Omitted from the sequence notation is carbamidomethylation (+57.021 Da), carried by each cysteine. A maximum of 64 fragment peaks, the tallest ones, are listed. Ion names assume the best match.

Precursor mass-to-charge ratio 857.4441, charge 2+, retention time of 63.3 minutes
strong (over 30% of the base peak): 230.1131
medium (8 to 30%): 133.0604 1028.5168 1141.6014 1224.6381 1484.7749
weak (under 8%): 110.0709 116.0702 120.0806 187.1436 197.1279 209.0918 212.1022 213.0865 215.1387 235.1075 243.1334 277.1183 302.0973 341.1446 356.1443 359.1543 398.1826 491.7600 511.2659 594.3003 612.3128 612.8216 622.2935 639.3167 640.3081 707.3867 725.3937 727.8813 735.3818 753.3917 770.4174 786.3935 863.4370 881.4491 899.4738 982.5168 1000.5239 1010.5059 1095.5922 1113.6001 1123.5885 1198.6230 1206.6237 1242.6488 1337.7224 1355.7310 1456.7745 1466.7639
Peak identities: 110.0709 [immonium H] | 120.0806 [immonium F] | 133.0604 [y1] | 212.1022 [y2-H2O] | 213.0865 [y2-NH3] | 215.1387 [a2] | 230.1131 [y2] | 243.1334 [b2] | 341.1446 [y3-H2O] | 359.1543 [y3] | 398.1826 [PYH internal] | 511.2659 [LPYH internal] | 612.3128 [a5] | 612.8216 [b10-H2O^2] | 622.2935 [b5-H2O] | 640.3081 [b5] | 725.3937 [a6] | 735.3818 [b6-H2O] | 753.3917 [b6] | 786.3935 [PYHLQF internal] | 863.4370 [b7-H2O] | 881.4491 [b7] | 1000.5239 [a8] | 1010.5059 [b8-H2O] | 1028.5168 [b8] | 1113.6001 [a9] | 1123.5885 [b9-H2O] | 1141.6014 [b9] | 1224.6381 [b10-H2O] | 1242.6488 [b10] | 1337.7224 [b11-H2O] | 1355.7310 [b11] | 1456.7745 [a12] | 1466.7639 [b12-H2O] | 1484.7749 [b12]
Interpretation: ELPYHLQFITLEPN - 99%
Theoretical neutral mass: 1712.8774 Da; Precursor error: -2.2 ppm; Matched intensity: 88%; Bonds covered: 10 of 13; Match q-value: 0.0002; From protein: Cupin type-1 domain-containing protein (LOC100813415, I1LHP6); Peptide ends: one end was not made by the enzyme

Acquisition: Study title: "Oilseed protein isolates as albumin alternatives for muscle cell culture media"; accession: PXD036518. Recorded for this sample: organism: Glycine max; material: soybean protein isolate; extract: alkaline extraction, acid precipitation, soluble at pH 7.2, ultrafiltration 3 kDa. For digestion, trypsin was used. MS instrument: Orbitrap Exploris 480 | fragmentation: HCD.